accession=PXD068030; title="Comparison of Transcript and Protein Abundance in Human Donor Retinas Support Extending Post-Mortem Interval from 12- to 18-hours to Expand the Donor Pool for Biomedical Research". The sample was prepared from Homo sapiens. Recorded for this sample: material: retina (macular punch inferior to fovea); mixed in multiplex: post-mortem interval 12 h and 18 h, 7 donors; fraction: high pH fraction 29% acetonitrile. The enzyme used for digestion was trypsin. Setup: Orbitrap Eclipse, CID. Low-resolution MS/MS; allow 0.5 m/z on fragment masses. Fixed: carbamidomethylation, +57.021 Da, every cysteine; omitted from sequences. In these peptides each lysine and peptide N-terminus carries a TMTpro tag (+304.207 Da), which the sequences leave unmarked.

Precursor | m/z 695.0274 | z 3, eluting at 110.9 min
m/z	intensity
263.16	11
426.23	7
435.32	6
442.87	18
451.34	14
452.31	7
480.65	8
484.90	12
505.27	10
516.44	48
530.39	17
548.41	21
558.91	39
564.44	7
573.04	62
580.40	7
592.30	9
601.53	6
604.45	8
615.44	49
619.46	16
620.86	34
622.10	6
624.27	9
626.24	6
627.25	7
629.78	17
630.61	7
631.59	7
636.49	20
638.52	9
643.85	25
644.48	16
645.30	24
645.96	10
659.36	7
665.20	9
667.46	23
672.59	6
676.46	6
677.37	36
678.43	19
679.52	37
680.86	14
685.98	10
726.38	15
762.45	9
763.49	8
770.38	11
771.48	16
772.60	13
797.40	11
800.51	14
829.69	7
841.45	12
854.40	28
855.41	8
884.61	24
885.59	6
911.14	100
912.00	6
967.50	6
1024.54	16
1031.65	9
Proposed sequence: EPLGVCVGIGAWNYPF
Reliability: 90%
PTMs: only the fixed ones | Mass error: +1.7 ppm | Cleavages seen: 9 of 15 | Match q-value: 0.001 | Protein: 4-trimethylaminobutyraldehyde dehydrogenase (ALDH9A1, P49189) | Residues: 145-160 | Species: Homo sapiens | Precursor neutral mass: 2082.060 Da | Cleavage: one end was not made by the enzyme
Interpreted peaks: {"263.16": "y2", "426.23": "y3", "558.91": "b8++", "615.44": "b9++", "643.85": "b10++", "644.48": "b3", "679.52": "b11++", "726.38": "y5", "797.40": "y6", "800.51": "b5", "829.69": "b13++", "854.40": "y7", "855.41": "y7 M+1", "911.14": "b14++", "967.50": "y8", "1024.54": "y9", "1031.65": "a7"}